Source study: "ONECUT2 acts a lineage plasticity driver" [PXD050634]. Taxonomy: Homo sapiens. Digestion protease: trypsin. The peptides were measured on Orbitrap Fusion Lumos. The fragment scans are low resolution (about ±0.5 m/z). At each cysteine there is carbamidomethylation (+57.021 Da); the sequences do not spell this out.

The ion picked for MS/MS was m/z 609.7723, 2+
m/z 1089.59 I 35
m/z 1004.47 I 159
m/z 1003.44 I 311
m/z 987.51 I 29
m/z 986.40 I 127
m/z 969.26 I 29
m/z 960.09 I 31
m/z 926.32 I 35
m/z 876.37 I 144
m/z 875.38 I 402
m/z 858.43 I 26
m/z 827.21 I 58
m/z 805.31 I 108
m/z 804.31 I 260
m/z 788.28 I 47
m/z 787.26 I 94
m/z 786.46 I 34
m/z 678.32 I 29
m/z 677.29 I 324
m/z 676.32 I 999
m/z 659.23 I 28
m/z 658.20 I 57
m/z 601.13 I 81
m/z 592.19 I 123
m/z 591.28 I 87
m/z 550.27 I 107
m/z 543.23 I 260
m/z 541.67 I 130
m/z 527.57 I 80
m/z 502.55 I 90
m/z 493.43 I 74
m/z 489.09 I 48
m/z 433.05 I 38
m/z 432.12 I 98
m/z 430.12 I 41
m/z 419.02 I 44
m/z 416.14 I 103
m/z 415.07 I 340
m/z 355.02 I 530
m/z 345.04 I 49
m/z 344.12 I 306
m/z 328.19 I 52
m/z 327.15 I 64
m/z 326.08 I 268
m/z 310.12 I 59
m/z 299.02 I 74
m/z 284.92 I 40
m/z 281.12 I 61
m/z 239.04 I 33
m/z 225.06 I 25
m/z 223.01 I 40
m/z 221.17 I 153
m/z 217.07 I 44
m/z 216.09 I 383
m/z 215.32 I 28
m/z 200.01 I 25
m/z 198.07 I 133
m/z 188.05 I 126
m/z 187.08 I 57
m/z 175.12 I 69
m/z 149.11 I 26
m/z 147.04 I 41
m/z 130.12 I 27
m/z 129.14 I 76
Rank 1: EERQDEEQR - high
PTMs: none
Elemental formula: C46H75N17O22
Bonds covered: 6 of 8
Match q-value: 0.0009
Taxon: Homo sapiens
Labelled peaks:
y1 175.12
y4++ 281.12
b3 415.07
b3 iso1 416.14
y3 432.12
y3 iso1 433.05
b4 543.23
y5 676.32
y5 iso1 677.29
b6 787.26
b6 iso1 788.28
y6 804.31
y6 iso1 805.31
y8 1089.59